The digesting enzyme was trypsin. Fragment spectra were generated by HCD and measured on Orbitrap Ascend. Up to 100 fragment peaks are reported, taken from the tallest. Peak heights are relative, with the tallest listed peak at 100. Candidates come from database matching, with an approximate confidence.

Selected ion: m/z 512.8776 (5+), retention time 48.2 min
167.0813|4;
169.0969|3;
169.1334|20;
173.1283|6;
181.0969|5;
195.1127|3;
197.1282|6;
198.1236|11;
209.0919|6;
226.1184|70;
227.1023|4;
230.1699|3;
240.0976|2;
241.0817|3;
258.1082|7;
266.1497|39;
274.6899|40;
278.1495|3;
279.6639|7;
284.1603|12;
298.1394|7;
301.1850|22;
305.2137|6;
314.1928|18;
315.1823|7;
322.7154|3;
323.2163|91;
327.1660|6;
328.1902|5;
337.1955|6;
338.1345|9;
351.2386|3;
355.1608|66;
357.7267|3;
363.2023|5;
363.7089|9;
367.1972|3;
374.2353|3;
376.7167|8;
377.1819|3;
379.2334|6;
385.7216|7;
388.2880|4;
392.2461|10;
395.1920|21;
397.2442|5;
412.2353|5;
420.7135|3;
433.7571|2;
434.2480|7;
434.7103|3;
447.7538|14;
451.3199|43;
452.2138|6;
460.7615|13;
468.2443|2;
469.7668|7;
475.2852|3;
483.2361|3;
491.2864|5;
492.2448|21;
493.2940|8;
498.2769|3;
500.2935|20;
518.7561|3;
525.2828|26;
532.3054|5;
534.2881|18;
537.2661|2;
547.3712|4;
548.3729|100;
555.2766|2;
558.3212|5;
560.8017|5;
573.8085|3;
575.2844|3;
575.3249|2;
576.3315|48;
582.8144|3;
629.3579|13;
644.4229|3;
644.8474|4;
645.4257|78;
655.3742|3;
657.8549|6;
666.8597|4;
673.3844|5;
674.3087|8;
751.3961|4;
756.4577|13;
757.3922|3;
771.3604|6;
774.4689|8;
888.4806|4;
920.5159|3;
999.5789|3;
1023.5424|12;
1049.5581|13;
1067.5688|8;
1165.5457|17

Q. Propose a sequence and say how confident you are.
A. [TMTpro]-STT[Phospho]PPPAEPVSLPQEPPK[TMTpro]
P(correct): 95%

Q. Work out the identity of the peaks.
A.
169.0969  internal-PA
169.1334  internal-PV-CO
195.1127  internal-PP
197.1282  internal-PV
198.1236  internal-PQ-CO
209.0919  internal-EP-H2O
226.1184  internal-PQ
227.1023  internal-EP
240.0976  internal-QE-H2O
258.1082  internal-QE
266.1497  internal-PPA
274.6899  y2++
284.1603  internal-PVS
298.1394  internal-PAE
305.2137  cleaved tag
323.2163  y3++
355.1608  internal-PQE
363.2023  internal-PPPA
392.2461  b1
395.1920  internal-PPAE
397.2442  internal-PVSL
451.3199  y1
452.2138  internal-PQEP
468.2443  internal-LPQE
475.2852  b2-H2O
491.2864  y6-H2O++
492.2448  internal-PPPAE
493.2940  b2
500.2935  y6++
548.3729  y2
576.3315  b3-H3PO4
645.4257  y3
673.3844  b4-H3PO4
674.3087  b3
756.4577  y4-H2O
771.3604  b4
774.4689  y4
999.5789  y6
1067.5688  b8-H3PO4
1165.5457  b8

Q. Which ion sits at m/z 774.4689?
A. The m/z 774.4689 peak is y4, meaning the last 4 residues (EPPK), charge 1+.